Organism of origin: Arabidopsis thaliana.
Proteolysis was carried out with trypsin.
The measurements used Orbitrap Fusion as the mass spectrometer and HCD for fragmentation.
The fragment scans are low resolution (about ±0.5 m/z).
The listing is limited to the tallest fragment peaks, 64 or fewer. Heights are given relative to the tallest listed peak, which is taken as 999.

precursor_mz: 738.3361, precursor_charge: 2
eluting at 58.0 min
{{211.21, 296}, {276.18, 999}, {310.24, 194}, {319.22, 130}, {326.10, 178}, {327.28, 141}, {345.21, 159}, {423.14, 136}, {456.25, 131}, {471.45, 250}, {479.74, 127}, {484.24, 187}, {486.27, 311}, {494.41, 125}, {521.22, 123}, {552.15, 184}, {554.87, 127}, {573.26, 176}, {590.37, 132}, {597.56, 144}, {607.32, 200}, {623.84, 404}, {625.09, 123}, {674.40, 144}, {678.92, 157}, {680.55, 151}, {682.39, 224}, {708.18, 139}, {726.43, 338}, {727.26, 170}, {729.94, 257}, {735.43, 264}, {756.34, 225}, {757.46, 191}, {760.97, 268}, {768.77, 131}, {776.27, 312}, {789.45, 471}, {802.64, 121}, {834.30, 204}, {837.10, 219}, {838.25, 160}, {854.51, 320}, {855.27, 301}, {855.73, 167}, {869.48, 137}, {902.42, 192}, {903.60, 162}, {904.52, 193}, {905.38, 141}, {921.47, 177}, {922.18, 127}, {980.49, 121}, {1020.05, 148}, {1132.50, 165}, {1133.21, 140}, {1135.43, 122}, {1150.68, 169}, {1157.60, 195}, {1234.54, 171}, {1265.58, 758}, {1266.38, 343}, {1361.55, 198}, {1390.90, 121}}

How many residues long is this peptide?
Residues: 13.

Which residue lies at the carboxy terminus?
Arginine [R].

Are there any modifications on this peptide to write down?
Nope.

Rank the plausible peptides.
PLDDNSNITDDTR (prob. 98%)

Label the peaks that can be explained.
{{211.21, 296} b(2), {276.18, 999} y(2), {310.24, 194} unknown, {319.22, 130} unknown, {326.10, 178} b(3), {327.28, 141} unknown, {345.21, 159} unknown, {423.14, 136} b(4)-H2O, {456.25, 131} unknown, {471.45, 250} unknown, {479.74, 127} unknown, {484.24, 187} unknown, {486.27, 311} unknown, {494.41, 125} unknown, {521.22, 123} unknown, {552.15, 184} unknown, {554.87, 127} unknown, {573.26, 176} unknown, {590.37, 132} unknown, {597.56, 144} unknown, {607.32, 200} y(5), {623.84, 404} unknown, {625.09, 123} unknown, {674.40, 144} unknown, {678.92, 157} unknown, {680.55, 151} unknown, {682.39, 224} unknown, {708.18, 139} unknown, {726.43, 338} unknown, {727.26, 170} unknown, {729.94, 257} unknown, {735.43, 264} unknown, {756.34, 225} b(7), {757.46, 191} unknown, {760.97, 268} unknown, {768.77, 131} unknown, {776.27, 312} unknown, {789.45, 471} unknown, {802.64, 121} unknown, {834.30, 204} y(7), {837.10, 219} unknown, {838.25, 160} unknown, {854.51, 320} unknown, {855.27, 301} unknown, {855.73, 167} unknown, {869.48, 137} b(8), {902.42, 192} unknown, {903.60, 162} unknown, {904.52, 193} unknown, {905.38, 141} unknown, {921.47, 177} y(8), {922.18, 127} unknown, {980.49, 121} unknown, {1020.05, 148} unknown, {1132.50, 165} y(10)-H2O, {1133.21, 140} unknown, {1135.43, 122} unknown, {1150.68, 169} y(10), {1157.60, 195} unknown, {1234.54, 171} unknown, {1265.58, 758} y(11), {1266.38, 343} unknown, {1361.55, 198} unknown, {1390.90, 121} unknown}

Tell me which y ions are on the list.
y2, y5, y7, y8, y10 and y11.

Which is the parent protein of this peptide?
Phosphoglycerate kinase 3, cytosolic (PGK3, Q9SAJ4), residues 29 to 41 (other genes whose proteins hold it: 1).